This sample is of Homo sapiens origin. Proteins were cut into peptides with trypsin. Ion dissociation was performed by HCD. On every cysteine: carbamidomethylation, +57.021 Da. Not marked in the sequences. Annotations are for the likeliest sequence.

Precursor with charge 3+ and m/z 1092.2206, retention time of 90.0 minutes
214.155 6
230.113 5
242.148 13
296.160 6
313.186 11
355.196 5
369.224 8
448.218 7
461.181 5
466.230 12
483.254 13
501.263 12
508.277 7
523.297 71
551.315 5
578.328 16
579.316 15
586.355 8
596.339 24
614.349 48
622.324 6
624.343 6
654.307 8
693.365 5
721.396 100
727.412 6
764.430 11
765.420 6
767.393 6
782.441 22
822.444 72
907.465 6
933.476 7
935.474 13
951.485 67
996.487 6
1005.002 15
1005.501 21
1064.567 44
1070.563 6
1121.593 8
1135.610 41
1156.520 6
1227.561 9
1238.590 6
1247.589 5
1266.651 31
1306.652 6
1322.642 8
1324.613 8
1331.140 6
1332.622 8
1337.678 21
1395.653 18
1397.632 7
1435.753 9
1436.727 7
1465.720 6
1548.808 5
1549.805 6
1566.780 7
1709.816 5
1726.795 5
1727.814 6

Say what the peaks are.
214.155 a2, 230.113 internal-TQ, 242.148 b2, 296.160 b3-NH3, 313.186 b3, 369.224 y3, 461.181 internal-CTQA, 483.254 b5-H2O, 501.263 b5, 508.277 internal-PAPLE, 523.297 y5, 586.355 a6, 596.339 b6-H2O, 614.349 b6, 624.343 y6, 654.307 internal-PLENAE, 721.396 y7, 764.430 b8-H2O, 765.420 b8-NH3, 782.441 b8, 822.444 y8, 933.476 y9-H2O, 951.485 y9, 1064.567 y10, 1135.610 y11, 1238.590 y23-NH3²⁺, 1266.651 y12, 1322.642 y25-NH3²⁺, 1331.140 y25²⁺, 1337.678 y13, 1435.753 b14, 1465.720 y14, 1548.808 b15, 1549.805 b15 isotope, 1566.780 y15, 1709.816 y16-NH3, 1726.795 y16

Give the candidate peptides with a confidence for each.
QLASTLPAPLENAELCTQAMALETPTPGPPR
Confidence: 98%

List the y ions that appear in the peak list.
y3, y5, y6, y7, y8, y9, y10, y11, y12, y13, y14, y15, y16 and y25.

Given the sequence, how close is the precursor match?
m/z calculated: 1092.2197. Resulting error: +0.8 ppm.